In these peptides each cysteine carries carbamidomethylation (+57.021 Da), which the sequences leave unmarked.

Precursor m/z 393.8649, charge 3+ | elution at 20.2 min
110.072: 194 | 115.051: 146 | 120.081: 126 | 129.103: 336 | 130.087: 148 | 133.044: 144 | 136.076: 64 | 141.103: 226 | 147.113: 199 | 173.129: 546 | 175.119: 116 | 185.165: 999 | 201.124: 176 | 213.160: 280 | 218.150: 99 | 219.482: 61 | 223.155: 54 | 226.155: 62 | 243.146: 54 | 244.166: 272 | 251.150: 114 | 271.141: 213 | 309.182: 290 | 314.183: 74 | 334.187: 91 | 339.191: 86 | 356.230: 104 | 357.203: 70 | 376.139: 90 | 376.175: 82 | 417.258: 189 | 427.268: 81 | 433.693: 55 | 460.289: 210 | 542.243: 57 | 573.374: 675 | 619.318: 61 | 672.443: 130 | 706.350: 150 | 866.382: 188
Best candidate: ISICSSDK[GG]R
Probability: 0.99
Mods: a diglycine remnant of ubiquitin on K8
Molecular formula: C46H82N16O18S
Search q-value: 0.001
Taxon: Homo sapiens
Residues the ladder does not order: I1-S2, S6-D7
Marked peaks:
110.072: 194 = ? | 115.051: 146 = ? | 120.081: 126 = ? | 129.103: 336 = ? | 130.087: 148 = ? | 133.044: 144 = imm. C(cam) | 136.076: 64 = ? | 141.103: 226 = ? | 147.113: 199 = ? | 173.129: 546 = a2 | 175.119: 116 = y1 | 185.165: 999 = ? | 201.124: 176 = b2 | 213.160: 280 = ? | 218.150: 99 = ? | 219.482: 61 = ? | 223.155: 54 = ? | 226.155: 62 = ? | 243.146: 54 = ? | 244.166: 272 = ? | 251.150: 114 = ? | 271.141: 213 = ? | 309.182: 290 = ? | 314.183: 74 = ? | 334.187: 91 = ? | 339.191: 86 = ? | 356.230: 104 = ? | 357.203: 70 = ? | 376.139: 90 = ? | 376.175: 82 = ? | 417.258: 189 = y2 | 427.268: 81 = ? | 433.693: 55 = y6++ | 460.289: 210 = ? | 542.243: 57 = ? | 573.374: 675 = ? | 619.318: 61 = y4 | 672.443: 130 = ? | 706.350: 150 = y5 | 866.382: 188 = y6

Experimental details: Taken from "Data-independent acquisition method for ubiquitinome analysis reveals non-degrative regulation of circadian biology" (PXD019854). organism=Homo sapiens. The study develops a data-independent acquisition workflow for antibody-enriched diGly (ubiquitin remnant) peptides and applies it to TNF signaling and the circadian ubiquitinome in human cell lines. Sample conditions: strain: U2OS; material: cells; treatment: MG132 (proteasome inhibitor); dose: 10 µM; time: 4 h; medium: DMEM with 10% fetal bovine serum; extract: diGly (K-ε-GG) antibody enrichment; fraction: pool P1. Digestion: trypsin. Note that the data were acquired on Q Exactive with HCD fragmentation.